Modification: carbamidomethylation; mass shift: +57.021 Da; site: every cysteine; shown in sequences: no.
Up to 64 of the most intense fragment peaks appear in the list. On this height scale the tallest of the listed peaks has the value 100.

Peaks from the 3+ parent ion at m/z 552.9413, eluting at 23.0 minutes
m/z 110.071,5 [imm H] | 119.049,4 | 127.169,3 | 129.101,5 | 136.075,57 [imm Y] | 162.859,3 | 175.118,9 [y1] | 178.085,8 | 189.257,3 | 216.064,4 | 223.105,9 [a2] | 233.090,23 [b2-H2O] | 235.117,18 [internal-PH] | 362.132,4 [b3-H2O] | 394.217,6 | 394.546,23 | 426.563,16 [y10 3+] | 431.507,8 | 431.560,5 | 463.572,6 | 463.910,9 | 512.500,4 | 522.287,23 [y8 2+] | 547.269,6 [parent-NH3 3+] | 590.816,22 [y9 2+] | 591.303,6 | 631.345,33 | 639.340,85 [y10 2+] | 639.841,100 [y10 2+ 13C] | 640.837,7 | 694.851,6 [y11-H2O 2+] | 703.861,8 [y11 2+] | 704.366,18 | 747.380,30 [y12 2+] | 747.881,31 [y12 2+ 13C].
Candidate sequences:
  YSEPHQQRPPVYR - 99%
Mods: none; Chemical formula: C74H109N23O21; Share of listed intensity explained: 75%; Protein: Testis-expressed protein 13A (TEX13A, Q9BXU3); Organism: Homo sapiens; Measured neutral mass: 1655.802 Da; Residues whose order the peaks leave open: Q6-Y12

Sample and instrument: Sampled organism(s): Homo sapiens. Protein digestion was performed with trypsin. Peptide fragmentation: HCD.